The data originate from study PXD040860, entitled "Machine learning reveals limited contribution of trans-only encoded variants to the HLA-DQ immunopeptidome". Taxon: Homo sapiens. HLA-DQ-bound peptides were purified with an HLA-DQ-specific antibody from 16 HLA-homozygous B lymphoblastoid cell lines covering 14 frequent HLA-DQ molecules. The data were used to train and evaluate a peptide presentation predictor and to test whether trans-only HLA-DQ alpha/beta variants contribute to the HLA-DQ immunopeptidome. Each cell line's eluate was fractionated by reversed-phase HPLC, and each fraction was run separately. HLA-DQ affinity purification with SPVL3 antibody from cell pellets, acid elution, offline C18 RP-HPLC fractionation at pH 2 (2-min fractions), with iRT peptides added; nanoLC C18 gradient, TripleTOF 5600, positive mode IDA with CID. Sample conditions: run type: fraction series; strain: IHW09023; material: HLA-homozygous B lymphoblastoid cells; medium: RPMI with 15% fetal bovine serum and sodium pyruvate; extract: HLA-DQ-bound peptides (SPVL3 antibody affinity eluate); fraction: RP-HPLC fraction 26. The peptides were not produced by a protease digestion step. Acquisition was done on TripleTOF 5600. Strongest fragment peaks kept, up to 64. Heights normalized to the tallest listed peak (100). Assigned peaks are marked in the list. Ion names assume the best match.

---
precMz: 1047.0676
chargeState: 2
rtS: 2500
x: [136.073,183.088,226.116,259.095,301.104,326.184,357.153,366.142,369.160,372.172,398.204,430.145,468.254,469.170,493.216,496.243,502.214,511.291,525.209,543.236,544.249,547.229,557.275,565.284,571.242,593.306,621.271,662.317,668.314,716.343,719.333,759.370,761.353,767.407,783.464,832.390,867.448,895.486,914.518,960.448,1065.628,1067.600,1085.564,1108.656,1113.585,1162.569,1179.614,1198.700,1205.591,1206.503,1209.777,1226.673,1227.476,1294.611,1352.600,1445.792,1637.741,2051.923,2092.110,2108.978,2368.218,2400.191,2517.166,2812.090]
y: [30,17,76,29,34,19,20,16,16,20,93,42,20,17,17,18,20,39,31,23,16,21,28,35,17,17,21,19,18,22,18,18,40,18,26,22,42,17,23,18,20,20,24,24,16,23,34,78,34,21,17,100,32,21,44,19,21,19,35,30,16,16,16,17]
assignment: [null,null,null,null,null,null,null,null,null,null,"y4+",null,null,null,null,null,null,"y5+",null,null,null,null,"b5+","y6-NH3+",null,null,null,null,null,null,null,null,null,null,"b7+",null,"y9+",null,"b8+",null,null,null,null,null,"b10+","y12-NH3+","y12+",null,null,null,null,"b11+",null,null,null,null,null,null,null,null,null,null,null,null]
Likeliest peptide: RMATPLLMQALPMGALPQGP, probability 90%
Modifications: none
Elemental formula: C92H157N25O24S3
Calculated monoisotopic mass: 2092.0995 Da
Intensity explained: 26%
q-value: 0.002
Measured neutral mass: 2092.121 Da
Stretches of unproven order: R1-P5, Q9-A10, P12-A15, P17-P20